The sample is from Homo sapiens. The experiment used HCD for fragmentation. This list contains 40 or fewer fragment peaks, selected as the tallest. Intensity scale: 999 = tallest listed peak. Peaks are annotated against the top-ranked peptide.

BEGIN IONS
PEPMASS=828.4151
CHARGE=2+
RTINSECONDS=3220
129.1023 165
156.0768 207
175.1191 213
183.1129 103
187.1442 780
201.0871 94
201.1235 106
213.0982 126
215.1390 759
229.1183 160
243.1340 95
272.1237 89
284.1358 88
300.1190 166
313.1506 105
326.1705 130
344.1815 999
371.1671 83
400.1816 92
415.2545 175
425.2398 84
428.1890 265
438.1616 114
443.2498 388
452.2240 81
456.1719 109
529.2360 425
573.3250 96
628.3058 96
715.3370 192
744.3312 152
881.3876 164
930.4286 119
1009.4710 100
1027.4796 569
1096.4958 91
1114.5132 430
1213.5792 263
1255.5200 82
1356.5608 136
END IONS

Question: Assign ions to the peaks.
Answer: y1 +H 156.0768, y2 +G 213.0982, y3 +A 284.1358, y4 +S 371.1671, y5 +G 428.1890, y6 +T 529.2360, y7 +V 628.3058, y8 +S 715.3370, y10 +SQ 930.4286, y11 +P 1027.4796, y12 +S 1114.5132, y13 +V 1213.5792, b2 +TL 215.1390, b3 +E 344.1815, b4 +V 443.2498, y11-H2O 1009.4710, y12-H2O 1096.4958, b3-H2O 326.1705, b4-H2O 425.2398, a2 187.1442, a4 415.2545, VT-H2O internal 183.1129, VT internal 201.1235, EV internal 229.1183, LE internal 243.1340, SPS internal 272.1237, PSQ internal 313.1506, SPSQ internal 400.1816

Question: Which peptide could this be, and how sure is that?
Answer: TLEVVSPSQSVTGSAGH
Confidence: near certain